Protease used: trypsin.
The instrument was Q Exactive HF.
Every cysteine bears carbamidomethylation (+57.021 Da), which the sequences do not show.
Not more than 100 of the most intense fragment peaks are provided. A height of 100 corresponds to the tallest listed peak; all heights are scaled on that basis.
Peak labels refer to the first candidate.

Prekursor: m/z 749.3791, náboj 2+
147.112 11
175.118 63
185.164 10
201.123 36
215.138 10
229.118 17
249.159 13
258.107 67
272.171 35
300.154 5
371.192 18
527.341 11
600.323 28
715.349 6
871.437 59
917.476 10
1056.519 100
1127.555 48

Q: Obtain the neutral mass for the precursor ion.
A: M = (m/z − 1.00728) × 2 = 1496.744 Da.

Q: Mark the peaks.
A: [(175.118, "y1"), (201.123, "internal DL-CO"), (229.118, "internal DL"), (258.107, "b3"), (272.171, "y2"), (300.154, "internal ADL"), (371.192, "b4"), (600.323, "y5"), (715.349, "y6"), (871.437, "y8"), (1056.519, "y10"), (1127.555, "y11")]

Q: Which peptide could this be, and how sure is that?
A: AADLAGQGVDWAAPR
Estimated confidence: 0.99
Close rivals: none close

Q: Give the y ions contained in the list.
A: y1, y2, y5, y6, y8, y10 and y11.

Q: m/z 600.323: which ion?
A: m/z 600.323 is y5: the last 5 residues (WAAPR), charge 1+.